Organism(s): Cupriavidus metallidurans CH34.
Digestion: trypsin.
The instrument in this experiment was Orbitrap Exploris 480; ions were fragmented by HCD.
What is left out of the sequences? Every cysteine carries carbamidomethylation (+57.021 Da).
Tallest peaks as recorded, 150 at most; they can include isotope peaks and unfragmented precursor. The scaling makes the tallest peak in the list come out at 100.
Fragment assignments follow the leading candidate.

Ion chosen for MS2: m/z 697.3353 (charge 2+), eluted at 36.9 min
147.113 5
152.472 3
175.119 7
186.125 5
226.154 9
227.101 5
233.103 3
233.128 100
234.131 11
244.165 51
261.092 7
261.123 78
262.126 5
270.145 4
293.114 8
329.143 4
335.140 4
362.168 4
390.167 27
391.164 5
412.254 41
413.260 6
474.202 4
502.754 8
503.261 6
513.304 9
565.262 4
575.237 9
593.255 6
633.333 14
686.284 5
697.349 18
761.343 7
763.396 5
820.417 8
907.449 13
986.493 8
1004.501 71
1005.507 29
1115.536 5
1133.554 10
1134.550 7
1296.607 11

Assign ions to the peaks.
147.113: y1 | 244.165: y2 | 412.254: y4 | 513.304: y5 | 763.396: y7 | 820.417: y8 | 907.449: y9 | 1004.501: y10 | 502.754: y10²⁺ | 1133.554: y11 | 1296.607: y12 | 261.123: b2 | 390.167: b3 | 226.154: y2-H2O | 986.493: y10-H2O | 1115.536: y11-H2O | 233.128: a2 | 362.168: a3 | 227.101: int. EP | 270.145: int. TPA | 293.114: int. YE | 329.143: int. PSGS | 593.255: int. PSGSYT | 234.131: a2 iso1 | 262.126: b2 iso1 | 413.260: y4 iso1 | 1005.507: y10 iso1 | 1134.550: y11 iso1

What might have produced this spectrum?
PYEPSGSYTPAPK
Est. probability: 99%

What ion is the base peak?
The peak at m/z 233.128 comes from a2, that is, the first 2 residues (PY), charge 1+, minus CO.

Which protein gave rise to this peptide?
DEAD-box ATP-dependent RNA helicase RhpA (rhlE, Q1LK67), residues 513 to 525.

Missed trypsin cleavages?
None were missed.

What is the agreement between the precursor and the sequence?
The m/z calculates to 697.3353, so the error is -0.1 ppm.